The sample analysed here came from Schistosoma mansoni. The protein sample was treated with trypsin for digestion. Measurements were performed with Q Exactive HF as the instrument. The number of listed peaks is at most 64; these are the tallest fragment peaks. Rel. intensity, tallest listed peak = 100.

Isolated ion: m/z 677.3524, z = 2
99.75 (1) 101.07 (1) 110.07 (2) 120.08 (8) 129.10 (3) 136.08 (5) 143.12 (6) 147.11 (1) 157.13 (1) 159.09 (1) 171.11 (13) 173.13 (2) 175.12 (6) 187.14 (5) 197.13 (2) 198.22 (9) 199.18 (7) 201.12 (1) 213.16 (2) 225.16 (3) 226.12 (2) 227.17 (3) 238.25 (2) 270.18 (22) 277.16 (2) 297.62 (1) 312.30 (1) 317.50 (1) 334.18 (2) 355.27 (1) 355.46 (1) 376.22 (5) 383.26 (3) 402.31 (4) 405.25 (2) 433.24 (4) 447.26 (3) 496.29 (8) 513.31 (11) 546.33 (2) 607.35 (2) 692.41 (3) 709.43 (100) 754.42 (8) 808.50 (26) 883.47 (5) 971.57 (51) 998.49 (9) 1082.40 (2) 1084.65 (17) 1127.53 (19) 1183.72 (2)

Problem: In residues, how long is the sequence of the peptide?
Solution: A total of 11 residues.

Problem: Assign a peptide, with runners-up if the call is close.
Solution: LLEDEFYVGLR
ID confidence: very high

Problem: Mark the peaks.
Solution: imm. F = 120.08, imm. Y = 136.08, y1 = 175.12, a2 = 199.18, b2 = 227.17, y5 = 607.35, y6 = 754.42, y7 = 883.47, y8 = 998.49, y9 = 1127.53
Probable co-eluting peptide: AVVIYVPVPQLR, 2+, precursor 677.41. Ions: b2 = 171.11, b3 = 270.18, b4 = 383.26, y4 = 513.31, b5 = 546.33, y6 = 709.43, y7 = 808.50, y8 = 971.57, y9 = 1084.65, y10 = 1183.72